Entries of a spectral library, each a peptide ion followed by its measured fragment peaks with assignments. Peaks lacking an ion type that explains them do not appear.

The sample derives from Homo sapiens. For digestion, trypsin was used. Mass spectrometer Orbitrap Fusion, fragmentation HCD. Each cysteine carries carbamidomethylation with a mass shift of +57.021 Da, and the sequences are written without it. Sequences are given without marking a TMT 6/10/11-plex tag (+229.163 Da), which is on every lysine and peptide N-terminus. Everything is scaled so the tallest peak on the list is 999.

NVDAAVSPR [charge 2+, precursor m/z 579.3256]
158.092 205 y1-NH3
175.118 456 y1
230.170 723 tag ion
255.145 613 y2-NH3
272.169 248 y2
316.216 97 a1
342.175 228 y3-NH3
344.213 375 b1
359.203 117 y3
415.285 83 a2
443.278 153 b2
529.307 101 y5
558.306 654 b3
570.320 164 precursor-H2O 2+
570.814 191 precursor-NH3 2+
600.344 999 y6
629.343 423 b4
672.387 112 a5
700.382 945 b5
715.369 177 y7
799.451 362 b6
814.441 180 y8
886.477 193 b7
Estimated confidence: 0.99

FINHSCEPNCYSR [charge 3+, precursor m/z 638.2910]
136.075 241 immonium Y
158.092 87 y1-NH3
175.119 339 y1
230.170 999 tag ion
371.218 72 b4 2+
377.235 67 b1
414.734 69 b5 2+
490.321 98 b2
604.365 388 b3
796.337 295 y6
1085.419 91 y8
1172.456 72 y9
Estimated confidence: 0.99

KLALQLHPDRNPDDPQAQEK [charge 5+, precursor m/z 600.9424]
226.118 130 PQ internal
230.170 303 tag ion
376.275 597 y1
386.277 169 b3 2+
442.819 261 b4 2+
487.310 110 y2-H2O
505.318 689 y2
506.849 999 b5 2+
563.391 779 b6 2+
616.349 261 y3-NH3
631.919 187 b7 2+
633.375 387 y3
653.051 162 b13 3+
691.393 908 b14 3+
695.308 108 PDRNPD internal
704.413 428 y4
723.748 126 b15 3+
929.531 117 y6
1125.773 119 b6
Estimated confidence: 0.99

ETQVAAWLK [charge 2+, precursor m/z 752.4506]
159.091 130 immonium W
230.169 999 tag ion
331.216 161 a1
359.210 256 b1
376.275 585 y1
432.264 56 a2
460.261 127 b2
489.359 277 y2
560.324 105 a3
588.317 404 b3
659.393 138 a4
675.440 221 y3
687.386 325 b4
746.477 177 y4
758.421 380 b5
817.511 254 y5
829.458 384 b6
916.586 99 y6
987.538 64 a7
1015.540 172 b7
1128.621 95 b8
1145.685 75 y8
Estimated confidence: 0.99

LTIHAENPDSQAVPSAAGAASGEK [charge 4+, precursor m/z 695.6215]
230.170 999 tag ion
238.118 169 PSA-H2O internal
256.128 152 PSA internal
376.275 601 y1
504.787 383 b7 2+
562.339 480 y3
610.823 217 b9 2+
649.369 500 y4
654.343 193 b10 2+
709.363 310 b11-H2O 2+
718.370 294 b11 2+
720.410 246 y5
753.891 612 b12 2+
803.427 141 b13 2+
848.466 170 y7
894.523 142 b6
1008.563 244 b7
Estimated confidence: 0.99

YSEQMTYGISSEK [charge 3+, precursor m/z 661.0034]
136.075 999 immonium Y
230.170 737 tag ion
376.275 628 y1
393.233 120 b1
480.263 112 b2
505.319 268 y2
581.316 63 a3
592.350 454 y3
609.307 441 b3
679.381 831 y4
709.369 129 a4
737.365 794 b4
792.464 88 y5
840.410 86 a5
849.487 256 y6
868.407 356 b5
941.455 75 a6
951.444 293 b6-H2O
969.454 300 b6
1012.553 77 y7
1132.513 76 b7
1189.534 231 b8
Estimated confidence: 0.99